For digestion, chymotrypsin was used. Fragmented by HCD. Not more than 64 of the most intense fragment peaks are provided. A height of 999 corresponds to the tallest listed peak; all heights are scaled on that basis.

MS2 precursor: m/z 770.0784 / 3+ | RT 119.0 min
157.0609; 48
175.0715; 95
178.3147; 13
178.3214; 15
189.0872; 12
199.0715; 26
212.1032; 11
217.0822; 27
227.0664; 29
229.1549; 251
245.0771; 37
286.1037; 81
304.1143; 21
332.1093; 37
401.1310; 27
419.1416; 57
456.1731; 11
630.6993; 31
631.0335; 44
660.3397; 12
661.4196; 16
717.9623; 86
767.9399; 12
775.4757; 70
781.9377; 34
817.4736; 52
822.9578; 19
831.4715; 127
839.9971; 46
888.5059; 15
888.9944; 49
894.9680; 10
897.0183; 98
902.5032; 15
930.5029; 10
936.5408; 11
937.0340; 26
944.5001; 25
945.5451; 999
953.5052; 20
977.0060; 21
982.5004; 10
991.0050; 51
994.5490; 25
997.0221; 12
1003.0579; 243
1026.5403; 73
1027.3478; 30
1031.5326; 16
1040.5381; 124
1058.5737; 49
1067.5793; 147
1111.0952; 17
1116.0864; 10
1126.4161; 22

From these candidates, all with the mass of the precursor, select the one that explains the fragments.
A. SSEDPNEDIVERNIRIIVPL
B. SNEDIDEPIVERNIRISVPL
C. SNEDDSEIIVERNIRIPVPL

Result: A, SSEDPNEDIVERNIRIIVPL.

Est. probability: 99%
Identified fragments: 945.5451 -> y16 2+ | 229.1549 -> y2 | 1003.0579 -> y17 2+ | 1067.5793 -> y18 2+ | 1040.5381 -> b18 2+ | 897.0183 -> y15 2+ | 175.0715 -> b2 | 717.9623 -> y12 2+ | 286.1037 -> b3-H2O | 775.4757 -> y13 2+ | 419.1416 -> b4 | 991.0050 -> b17 2+ | 1058.5737 -> y18-H2O 2+ | 157.0609 -> b2-H2O | 839.9971 -> y14 2+ | 245.0771 -> internal ED | 332.1093 -> internal SED | 227.0664 -> internal ED-H2O | 217.0822 -> internal SE | 401.1310 -> b4-H2O | 199.0715 -> internal SE-H2O | 937.0340 -> y16-NH3 2+ | 994.5490 -> y17-NH3 2+ | 304.1143 -> b3 | 1111.0952 -> y19 2+ | 661.4196 -> y11 2+ | 1031.5326 -> b18-H2O 2+ | 888.5059 -> y15-NH3 2+ | 189.0872 -> internal SE-CO | 936.5408 -> y16-H2O 2+ | 212.1032 -> internal PN | 456.1731 -> internal EDPN